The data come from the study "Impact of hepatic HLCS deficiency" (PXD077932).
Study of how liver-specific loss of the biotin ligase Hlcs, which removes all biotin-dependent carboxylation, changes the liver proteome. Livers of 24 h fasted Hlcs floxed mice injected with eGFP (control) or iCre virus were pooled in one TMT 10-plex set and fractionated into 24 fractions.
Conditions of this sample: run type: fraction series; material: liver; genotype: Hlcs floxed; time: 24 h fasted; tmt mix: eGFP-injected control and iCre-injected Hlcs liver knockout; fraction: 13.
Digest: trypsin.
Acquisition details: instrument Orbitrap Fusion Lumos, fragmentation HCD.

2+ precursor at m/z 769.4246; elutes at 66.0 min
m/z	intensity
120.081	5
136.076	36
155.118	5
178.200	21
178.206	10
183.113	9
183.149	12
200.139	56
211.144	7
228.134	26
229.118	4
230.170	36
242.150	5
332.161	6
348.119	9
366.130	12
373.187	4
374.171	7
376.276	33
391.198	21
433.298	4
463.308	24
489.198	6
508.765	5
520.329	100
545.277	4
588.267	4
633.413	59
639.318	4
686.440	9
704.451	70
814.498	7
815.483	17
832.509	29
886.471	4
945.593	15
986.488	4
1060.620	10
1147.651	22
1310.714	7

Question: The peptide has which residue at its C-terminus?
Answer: It is lysine (K).

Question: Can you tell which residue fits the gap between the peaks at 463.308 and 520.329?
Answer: That is a gap of 57.021, so it matches glycine (G) (residue mass 57.021).

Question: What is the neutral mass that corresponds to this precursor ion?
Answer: In daltons, 1536.835, from (m/z − 1.00728) × 2.

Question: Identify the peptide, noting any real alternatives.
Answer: NLYSDLQALGSK(+229.16), probability 0.99

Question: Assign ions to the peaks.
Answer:
136.076 → Y immonium
200.139 → a(2)
228.134 → b(2)
229.118 → internal DL
230.170 → intact tag
242.150 → internal LQ
348.119 → internal YSD-H2O
366.130 → internal YSD
373.187 → b(3)-H2O
374.171 → b(3)-NH3
376.276 → y(1)
391.198 → b(3)
463.308 → y(2)
520.329 → y(3)
633.413 → y(4)
686.440 → y(5)-H2O
704.451 → y(5)
814.498 → y(6)-H2O
815.483 → y(6)-NH3
832.509 → y(6)
945.593 → y(7)
1060.620 → y(8)
1147.651 → y(9)
1310.714 → y(10)

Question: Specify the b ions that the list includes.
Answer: b2 and b3.

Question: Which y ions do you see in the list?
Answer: y1, y2, y3, y4, y5, y6, y7, y8, y9 and y10.